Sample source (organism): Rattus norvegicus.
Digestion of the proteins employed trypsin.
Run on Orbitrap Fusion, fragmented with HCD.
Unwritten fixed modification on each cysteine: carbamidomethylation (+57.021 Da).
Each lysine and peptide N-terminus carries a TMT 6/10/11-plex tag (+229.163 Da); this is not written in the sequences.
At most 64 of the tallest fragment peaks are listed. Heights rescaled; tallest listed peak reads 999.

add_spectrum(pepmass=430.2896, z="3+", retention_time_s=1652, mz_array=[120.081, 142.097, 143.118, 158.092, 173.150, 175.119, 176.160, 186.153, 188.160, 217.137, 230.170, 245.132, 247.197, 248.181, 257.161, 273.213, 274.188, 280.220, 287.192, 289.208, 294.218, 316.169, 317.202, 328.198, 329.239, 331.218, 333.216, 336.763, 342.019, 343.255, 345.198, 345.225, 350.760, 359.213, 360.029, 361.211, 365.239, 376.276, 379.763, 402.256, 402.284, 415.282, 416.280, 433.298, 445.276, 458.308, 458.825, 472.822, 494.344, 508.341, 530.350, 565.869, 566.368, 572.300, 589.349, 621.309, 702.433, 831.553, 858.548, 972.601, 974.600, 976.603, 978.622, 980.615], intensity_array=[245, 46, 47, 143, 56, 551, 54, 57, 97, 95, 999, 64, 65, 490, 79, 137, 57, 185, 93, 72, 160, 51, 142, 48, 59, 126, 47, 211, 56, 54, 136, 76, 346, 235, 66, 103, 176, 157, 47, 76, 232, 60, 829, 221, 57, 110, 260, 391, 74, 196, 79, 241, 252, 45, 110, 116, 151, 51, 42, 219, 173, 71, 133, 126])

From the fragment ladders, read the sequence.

The uncharged mass of the precursor at m/z 430.2896 (3+) is 1287.847 Da.

y ladder (C-terminus first), start = water + proton (19.018):
y1 175.119: +156.101 = R
y2 274.188: +99.069 = V
y3 345.225: +71.037 = A
y4 458.308: +113.083 = L/I
y5 589.349: +131.041 = M
y6 702.433: +113.084 = L/I
From the final y ion to the full peptide (MH+): 586.42 = K(+229.16) with the terminal +229.16

Assigned peptide KLMLAVR, theoretical mass 1287.847 Da. The steps do not tell L from I, so the letters chosen there are not shown by the ladders.

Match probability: 90%
Other possibilities: KIMLAVR (5%)
Labelled peaks, assuming the first: 175.12 (y1), 274.19 (y2), 345.23 (y3), 458.31 (y4), 589.35 (y5), 702.43 (y6), 294.22 (b1²⁺), 350.76 (b2²⁺), 831.55 (b3), 416.28 (b3²⁺), 472.82 (b4²⁺), 508.34 (b5²⁺), 158.09 (y1-NH3), 257.16 (y2-NH3), 328.20 (y3-NH3), 316.17 (int MLA), 230.17 (cleaved tag)